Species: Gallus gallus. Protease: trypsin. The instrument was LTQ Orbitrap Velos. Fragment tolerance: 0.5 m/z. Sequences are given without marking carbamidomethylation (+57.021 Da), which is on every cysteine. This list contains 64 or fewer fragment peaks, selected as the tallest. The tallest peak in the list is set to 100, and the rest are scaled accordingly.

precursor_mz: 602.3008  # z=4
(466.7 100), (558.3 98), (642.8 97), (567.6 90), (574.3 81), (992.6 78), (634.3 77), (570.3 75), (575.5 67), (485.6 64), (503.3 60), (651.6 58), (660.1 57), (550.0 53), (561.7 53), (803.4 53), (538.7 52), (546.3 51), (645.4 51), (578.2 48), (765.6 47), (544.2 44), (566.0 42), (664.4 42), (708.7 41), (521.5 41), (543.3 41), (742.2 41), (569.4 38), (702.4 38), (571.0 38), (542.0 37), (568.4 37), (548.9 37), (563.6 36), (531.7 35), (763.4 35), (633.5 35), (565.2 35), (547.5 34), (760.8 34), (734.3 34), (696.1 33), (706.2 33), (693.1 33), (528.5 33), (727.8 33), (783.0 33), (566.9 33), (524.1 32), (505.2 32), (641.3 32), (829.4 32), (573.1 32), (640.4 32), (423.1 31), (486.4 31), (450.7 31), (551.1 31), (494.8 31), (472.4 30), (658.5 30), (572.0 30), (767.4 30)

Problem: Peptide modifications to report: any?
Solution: Negative.

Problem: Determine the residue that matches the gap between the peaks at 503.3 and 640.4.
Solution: The observed gap, 137.1, agrees with the residue mass of histidine (H), 137.1.

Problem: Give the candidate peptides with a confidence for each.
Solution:
  KGTEFTVNDLQGKTSCHTGLGR (confidence 99%)

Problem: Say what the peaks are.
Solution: 503.3 y5; 640.4 y6; 651.6 y12(2+); 664.4 b6; 763.4 b7; 765.6 y14(2+); 992.6 b9

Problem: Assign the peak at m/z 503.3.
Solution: Peak m/z 503.3 -> y5: the last 5 residues (TGLGR), charge 1+.

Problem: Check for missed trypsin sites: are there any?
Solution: 2, after K1 and K13.

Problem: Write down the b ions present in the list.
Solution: b6, b7 and b9.